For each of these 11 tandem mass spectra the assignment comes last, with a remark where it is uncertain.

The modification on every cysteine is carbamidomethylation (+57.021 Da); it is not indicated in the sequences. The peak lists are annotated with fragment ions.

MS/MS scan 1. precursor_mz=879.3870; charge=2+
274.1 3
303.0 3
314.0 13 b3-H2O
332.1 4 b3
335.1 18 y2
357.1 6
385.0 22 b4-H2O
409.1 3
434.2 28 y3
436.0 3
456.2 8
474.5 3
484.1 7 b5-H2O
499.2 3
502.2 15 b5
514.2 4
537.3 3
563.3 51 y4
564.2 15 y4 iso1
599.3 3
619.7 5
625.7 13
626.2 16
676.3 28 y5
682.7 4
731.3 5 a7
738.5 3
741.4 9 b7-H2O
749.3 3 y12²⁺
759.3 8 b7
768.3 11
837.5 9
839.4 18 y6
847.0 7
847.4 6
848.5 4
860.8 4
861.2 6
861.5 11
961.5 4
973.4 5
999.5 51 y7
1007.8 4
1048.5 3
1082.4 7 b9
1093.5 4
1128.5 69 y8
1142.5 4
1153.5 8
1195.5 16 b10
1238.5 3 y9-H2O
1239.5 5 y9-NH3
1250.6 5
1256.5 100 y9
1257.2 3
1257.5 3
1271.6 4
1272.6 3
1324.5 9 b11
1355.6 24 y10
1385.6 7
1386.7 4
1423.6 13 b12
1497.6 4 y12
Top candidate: EMAAVQECYLEVCR, high, 99%
Mods: only the fixed ones | Share of listed intensity explained: 73% | Source protein: Centrosomal protein of 152 kDa (Cep152, A2AUM9) | Order not shown by the fragments: E1-M2, C13-R14

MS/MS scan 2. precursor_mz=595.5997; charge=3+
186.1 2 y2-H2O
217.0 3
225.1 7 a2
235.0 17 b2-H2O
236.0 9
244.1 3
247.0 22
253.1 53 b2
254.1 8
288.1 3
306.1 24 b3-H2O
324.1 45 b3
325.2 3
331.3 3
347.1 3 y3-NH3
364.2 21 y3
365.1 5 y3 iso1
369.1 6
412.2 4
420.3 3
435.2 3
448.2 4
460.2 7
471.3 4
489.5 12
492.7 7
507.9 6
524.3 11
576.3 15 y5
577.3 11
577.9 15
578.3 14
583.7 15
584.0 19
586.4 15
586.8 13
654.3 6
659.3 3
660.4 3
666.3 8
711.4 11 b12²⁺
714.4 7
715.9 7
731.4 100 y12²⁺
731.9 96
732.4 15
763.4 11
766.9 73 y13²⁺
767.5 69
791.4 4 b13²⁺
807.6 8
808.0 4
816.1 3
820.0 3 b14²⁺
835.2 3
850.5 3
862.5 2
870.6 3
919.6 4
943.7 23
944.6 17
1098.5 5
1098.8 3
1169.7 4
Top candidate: DHAPERPFVCPDCGK, high, 99%
Mods: only the fixed ones | Share of listed intensity explained: 42% | Source protein: DNA-binding protein REPIN1 (Repin1, Q5U4E2) | Order not shown by the fragments: D1-H2, P4-C10, P11-D12

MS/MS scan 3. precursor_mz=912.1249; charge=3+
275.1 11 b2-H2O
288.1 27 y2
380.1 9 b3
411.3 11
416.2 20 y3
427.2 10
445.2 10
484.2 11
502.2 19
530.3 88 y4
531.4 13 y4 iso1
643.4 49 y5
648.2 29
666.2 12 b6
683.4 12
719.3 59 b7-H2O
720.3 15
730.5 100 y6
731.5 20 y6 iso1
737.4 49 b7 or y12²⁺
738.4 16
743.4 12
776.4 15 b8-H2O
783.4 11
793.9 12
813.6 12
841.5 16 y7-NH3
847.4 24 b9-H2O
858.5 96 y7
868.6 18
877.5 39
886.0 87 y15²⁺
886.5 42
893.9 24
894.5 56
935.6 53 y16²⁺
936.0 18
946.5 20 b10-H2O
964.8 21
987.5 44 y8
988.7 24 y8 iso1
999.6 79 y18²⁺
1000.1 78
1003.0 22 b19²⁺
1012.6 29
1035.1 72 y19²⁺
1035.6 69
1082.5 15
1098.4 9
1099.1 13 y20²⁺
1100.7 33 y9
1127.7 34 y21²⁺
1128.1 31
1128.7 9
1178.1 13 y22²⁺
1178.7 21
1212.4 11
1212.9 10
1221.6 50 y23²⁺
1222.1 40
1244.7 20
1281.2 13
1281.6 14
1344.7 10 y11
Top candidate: EYSTGQAGAVGQLKEDLEQSINQLR, high, 99%
Mods: none | Share of listed intensity explained: 60% | Source protein: Centrosomal protein of 128 kDa (Cep128, Q8BI22) | Order not shown by the fragments: E1-Y2, G8-A9, G11-K14, E15-D16, L24-R25

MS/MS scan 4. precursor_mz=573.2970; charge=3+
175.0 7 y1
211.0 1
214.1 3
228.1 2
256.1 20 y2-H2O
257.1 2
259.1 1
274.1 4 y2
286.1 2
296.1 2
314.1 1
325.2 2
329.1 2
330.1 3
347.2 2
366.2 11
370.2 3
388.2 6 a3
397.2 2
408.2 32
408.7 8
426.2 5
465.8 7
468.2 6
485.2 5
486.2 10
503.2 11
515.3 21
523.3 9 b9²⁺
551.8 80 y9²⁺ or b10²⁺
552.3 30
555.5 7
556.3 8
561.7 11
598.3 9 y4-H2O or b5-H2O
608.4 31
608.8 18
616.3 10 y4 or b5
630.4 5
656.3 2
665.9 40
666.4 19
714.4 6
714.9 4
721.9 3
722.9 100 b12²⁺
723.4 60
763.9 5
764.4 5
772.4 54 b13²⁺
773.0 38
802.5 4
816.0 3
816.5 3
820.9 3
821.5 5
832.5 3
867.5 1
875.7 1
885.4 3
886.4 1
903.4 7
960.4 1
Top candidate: QTWTVSVNEGRWVR, medium, 70%

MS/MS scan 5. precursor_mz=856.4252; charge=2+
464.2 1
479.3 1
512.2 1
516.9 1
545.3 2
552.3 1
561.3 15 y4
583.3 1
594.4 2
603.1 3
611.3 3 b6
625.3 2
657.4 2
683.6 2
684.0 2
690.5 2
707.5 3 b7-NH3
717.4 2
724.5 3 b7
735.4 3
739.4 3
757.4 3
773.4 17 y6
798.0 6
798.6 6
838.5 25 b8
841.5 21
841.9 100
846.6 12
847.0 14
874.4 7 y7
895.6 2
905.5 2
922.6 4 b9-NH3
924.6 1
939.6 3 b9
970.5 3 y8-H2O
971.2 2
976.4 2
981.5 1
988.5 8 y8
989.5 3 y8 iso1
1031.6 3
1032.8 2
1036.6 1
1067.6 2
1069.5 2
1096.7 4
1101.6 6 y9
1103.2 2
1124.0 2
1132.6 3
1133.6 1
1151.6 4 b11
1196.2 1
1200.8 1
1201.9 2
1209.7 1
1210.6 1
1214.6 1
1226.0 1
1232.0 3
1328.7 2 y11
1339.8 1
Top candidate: NIGVNLLNTPDPECR, high, 99%
Mods: only the fixed ones | Share of listed intensity explained: 31% | Source protein: KN motif and ankyrin repeat domain-containing protein 4 (Kank4, Q6P9J5) | Order not shown by the fragments: N1-V4, N5-L6, P10-D11, P12-R15

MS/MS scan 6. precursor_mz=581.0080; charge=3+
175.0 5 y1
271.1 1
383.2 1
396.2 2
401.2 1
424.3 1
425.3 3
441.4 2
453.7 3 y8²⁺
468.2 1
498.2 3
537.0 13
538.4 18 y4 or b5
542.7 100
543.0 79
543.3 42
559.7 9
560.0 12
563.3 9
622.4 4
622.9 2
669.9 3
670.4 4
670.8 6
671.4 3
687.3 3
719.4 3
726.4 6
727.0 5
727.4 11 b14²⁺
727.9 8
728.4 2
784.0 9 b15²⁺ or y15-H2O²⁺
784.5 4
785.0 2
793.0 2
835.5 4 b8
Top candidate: RKPGVSPLLASPSYIR, fairly high, 90%
Mods: none | Share of listed intensity explained: 13% | Source protein: Palladin (Palld, Q9ET54) | Order not shown by the fragments: R1-L8, L9-Y14

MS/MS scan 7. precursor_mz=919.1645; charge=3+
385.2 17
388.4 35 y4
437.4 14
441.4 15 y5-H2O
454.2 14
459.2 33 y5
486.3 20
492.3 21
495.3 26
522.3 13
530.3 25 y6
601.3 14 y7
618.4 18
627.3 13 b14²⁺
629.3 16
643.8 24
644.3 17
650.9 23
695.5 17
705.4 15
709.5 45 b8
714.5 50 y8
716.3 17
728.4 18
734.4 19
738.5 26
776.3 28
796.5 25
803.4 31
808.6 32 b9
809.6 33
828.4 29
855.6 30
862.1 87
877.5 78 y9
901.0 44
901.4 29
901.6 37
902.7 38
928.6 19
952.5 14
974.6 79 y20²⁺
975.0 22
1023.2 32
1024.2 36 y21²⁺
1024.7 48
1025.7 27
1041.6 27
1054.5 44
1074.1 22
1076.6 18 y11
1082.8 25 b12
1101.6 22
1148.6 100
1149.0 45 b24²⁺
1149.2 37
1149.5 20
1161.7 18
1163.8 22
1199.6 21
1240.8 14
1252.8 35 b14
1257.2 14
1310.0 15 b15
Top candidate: LAAAAVLVVGCGGLGCPLAQYLAAAGVGR, high, 99%
Mods: only the fixed ones | Share of listed intensity explained: 32% | Source protein: Adenylyltransferase and sulfurtransferase MOCS3 (Mocs3, A2BDX3) | Order not shown by the fragments: L1-V8, G10-G12, G13-L14, C16-L18, A19-Q20, G26-R29

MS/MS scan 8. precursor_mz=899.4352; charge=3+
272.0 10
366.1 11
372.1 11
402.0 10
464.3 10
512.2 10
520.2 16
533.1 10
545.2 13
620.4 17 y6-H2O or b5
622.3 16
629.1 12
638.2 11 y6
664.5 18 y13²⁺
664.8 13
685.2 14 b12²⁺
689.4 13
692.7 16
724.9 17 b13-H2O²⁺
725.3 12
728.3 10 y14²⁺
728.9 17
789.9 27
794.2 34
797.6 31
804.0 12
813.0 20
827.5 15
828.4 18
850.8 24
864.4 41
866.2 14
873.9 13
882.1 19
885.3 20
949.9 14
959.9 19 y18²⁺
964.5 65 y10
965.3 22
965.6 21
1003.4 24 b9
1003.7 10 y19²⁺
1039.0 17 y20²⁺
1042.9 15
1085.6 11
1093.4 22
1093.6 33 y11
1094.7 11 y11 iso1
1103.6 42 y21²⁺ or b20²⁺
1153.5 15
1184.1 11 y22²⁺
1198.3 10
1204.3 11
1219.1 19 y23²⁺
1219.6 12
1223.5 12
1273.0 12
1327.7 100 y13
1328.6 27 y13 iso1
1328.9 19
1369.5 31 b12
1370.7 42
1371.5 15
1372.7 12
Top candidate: CVACEASKPTHKPHEAPSAFTVGSK, fairly high, 90%
Mods: only the fixed ones | Share of listed intensity explained: 40% | Source protein: E3 SUMO-protein ligase RanBP2 (Ranbp2, Q9ERU9) | Order not shown by the fragments: C1-V2, C4-E5, K8-P9, T10-H11, P13-H14, A16-A19, F20-K25

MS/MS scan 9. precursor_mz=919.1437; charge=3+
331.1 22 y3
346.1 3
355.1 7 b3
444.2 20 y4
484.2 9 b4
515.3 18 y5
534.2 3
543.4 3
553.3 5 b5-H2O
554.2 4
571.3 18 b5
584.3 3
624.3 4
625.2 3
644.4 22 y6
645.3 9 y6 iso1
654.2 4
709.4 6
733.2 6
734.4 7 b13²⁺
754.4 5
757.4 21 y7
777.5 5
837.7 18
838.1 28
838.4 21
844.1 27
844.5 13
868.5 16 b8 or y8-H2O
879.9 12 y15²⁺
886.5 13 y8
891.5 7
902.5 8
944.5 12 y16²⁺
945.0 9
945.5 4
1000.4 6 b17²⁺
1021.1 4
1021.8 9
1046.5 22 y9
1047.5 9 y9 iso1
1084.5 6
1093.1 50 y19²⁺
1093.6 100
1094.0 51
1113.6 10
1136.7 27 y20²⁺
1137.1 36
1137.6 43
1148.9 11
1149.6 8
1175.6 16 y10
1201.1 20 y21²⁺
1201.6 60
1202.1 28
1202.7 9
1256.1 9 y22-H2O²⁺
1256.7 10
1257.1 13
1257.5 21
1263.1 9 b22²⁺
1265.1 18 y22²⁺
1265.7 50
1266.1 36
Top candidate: LIQESPTVELKDNLECELEALVGR, high, 99%
Mods: only the fixed ones | Share of listed intensity explained: 36% | Source protein: Centrosomal protein of 57 kDa (Cep57, Q8CEE0) | Order not shown by the fragments: P6-V8, L10-N13, G23-R24

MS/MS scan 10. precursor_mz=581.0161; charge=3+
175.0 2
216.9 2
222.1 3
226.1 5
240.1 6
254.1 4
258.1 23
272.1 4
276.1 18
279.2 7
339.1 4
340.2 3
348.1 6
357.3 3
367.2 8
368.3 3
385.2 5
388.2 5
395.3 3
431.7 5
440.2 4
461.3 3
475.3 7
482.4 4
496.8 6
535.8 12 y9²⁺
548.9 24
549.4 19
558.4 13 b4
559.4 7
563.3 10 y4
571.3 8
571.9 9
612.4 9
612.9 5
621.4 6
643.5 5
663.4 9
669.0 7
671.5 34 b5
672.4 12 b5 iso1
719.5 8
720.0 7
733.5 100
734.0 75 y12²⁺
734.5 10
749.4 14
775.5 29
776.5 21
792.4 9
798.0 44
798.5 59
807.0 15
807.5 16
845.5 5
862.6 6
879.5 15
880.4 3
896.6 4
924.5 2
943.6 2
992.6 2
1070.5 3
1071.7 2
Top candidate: CLFHLPIALLLKFR, fairly high, 90%
Mods: only the fixed ones | Share of listed intensity explained: 20% | Source protein: Solute carrier family 35 member G3 (Slc35g3, Q5F297) | Order not shown by the fragments: C1-L2, F3-H4, P6-L10, L11-R14

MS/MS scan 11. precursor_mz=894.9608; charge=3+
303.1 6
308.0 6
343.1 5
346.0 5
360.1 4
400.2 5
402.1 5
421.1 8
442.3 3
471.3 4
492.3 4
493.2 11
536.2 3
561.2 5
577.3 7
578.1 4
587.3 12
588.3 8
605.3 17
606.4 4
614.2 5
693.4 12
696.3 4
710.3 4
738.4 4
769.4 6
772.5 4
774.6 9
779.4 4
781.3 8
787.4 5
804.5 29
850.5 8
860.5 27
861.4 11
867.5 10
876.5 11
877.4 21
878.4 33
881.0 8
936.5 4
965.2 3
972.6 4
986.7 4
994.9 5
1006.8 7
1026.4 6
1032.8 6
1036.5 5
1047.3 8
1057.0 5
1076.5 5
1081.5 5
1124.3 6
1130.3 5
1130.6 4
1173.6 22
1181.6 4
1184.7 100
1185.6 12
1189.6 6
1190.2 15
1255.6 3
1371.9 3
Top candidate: no peptide assigned

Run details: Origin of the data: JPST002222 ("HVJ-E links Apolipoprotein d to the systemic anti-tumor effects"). Sample source (organism): Mus musculus. In situ proximity biotinylation around GFP-Apod in Tet-inducible B16F10 cells, enrichment of biotinylated proteins, LC-MS/MS on an LTQ Orbitrap Elite with CID and ion trap MS2. The proteins had been digested by trypsin. Measurements were performed with LTQ Orbitrap Elite as the instrument. MS2 resolution: low (0.5 m/z tolerance).